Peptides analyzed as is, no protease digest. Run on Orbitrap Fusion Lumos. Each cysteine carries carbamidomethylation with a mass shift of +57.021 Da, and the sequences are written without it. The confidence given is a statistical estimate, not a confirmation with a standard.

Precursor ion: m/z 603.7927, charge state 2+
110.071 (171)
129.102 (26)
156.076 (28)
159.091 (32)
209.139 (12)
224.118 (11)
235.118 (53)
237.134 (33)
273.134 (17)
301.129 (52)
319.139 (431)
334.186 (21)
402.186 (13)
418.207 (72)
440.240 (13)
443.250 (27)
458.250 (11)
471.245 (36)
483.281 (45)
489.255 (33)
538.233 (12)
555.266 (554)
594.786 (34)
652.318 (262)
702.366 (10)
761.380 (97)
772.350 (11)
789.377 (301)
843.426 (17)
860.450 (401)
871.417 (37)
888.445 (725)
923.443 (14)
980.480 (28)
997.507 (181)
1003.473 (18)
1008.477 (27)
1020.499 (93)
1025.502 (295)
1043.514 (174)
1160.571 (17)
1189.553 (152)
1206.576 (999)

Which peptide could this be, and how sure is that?
WPRDPHVHY (confident)

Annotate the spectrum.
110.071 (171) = imm. H
129.102 (26) = unassigned
156.076 (28) = unassigned
159.091 (32) = imm. W
209.139 (12) = int(HV-CO)
224.118 (11) = unassigned
235.118 (53) = int(PH)
237.134 (33) = int(HV)
273.134 (17) = unassigned
301.129 (52) = y2-H2O
319.139 (431) = y2
334.186 (21) = int(PHV)
402.186 (13) = unassigned
418.207 (72) = y3
440.240 (13) = b3
443.250 (27) = unassigned
458.250 (11) = unassigned
471.245 (36) = int(PHVH)
483.281 (45) = unassigned
489.255 (33) = unassigned
538.233 (12) = unassigned
555.266 (554) = b4
594.786 (34) = prec-H2O++
652.318 (262) = b5
702.366 (10) = int(PRDPHV)
761.380 (97) = a6
772.350 (11) = b6-NH3
789.377 (301) = b6
843.426 (17) = unassigned
860.450 (401) = a7
871.417 (37) = b7-NH3
888.445 (725) = b7
923.443 (14) = y7
980.480 (28) = unassigned
997.507 (181) = a8
1003.473 (18) = y8-NH3
1008.477 (27) = b8-NH3
1020.499 (93) = y8
1025.502 (295) = b8
1043.514 (174) = unassigned
1160.571 (17) = unassigned
1189.553 (152) = unassigned
1206.576 (999) = prec

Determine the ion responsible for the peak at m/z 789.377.
mz=789.377; ion=b6; description=the first 6 residues (WPRDPH), charge 1+

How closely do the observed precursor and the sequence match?
The computed m/z is 603.7938; the error is therefore -1.8 ppm.

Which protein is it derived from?
Glucocorticoid-induced transcript 1 protein (GLCCI1, Q86VQ1, Homo sapiens), residues 185 to 193.